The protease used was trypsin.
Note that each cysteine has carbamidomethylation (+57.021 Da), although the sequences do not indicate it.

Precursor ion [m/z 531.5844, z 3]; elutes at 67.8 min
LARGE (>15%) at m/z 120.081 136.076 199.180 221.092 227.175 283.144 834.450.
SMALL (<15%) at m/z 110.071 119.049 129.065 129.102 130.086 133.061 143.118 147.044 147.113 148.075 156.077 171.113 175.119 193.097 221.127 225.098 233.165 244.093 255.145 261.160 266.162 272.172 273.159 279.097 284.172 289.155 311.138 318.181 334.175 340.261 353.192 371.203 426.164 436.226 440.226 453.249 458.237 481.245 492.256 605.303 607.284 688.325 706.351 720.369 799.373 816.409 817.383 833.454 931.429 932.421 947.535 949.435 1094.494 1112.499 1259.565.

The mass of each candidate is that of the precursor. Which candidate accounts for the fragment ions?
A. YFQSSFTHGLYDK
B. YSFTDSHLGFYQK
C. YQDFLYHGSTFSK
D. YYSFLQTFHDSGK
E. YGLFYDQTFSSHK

E, namely YGLFYDQTFSSHK.

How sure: 99%
Peak identities:
| m/z | ion |
|---|---|
| 110.07 | immonium H |
| 120.08 | immonium F |
| 129.10 | y(1)-H2O |
| 130.09 | y(1)-NH3 |
| 136.08 | immonium Y |
| 143.12 | GL-CO internal |
| 147.11 | y(1) |
| 171.11 | GL internal |
| 193.10 | a(2) |
| 221.09 | b(2) |
| 225.10 | SH internal |
| 233.17 | LF-CO internal |
| 244.09 | DQ internal |
| 261.16 | LF internal |
| 266.16 | y(2)-H2O |
| 279.10 | YD internal |
| 283.14 | FY-CO internal |
| 284.17 | y(2) |
| 311.14 | FY internal |
| 318.18 | GLF internal |
| 334.18 | b(3) |
| 353.19 | y(3)-H2O |
| 371.20 | y(3) |
| 426.16 | FYD internal |
| 440.23 | y(4)-H2O |
| 453.25 | a(4) |
| 458.24 | y(4) |
| 481.25 | b(4) |
| 605.30 | y(5) |
| 706.35 | y(6) |
| 817.38 | y(7)-NH3 |
| 931.43 | y(8)-H2O |
| 949.44 | y(8) |
| 1094.49 | y(9)-H2O |
| 1112.50 | y(9) |
| 1259.57 | y(10) |
Looks chimeric with: IILIDGYPR (2+), giving y(1) 175.12, b(2) 227.18, y(2) 272.17, b(3) 340.26, y(4) 492.26, y(5) 607.28, y(6) 720.37, y(7) 833.45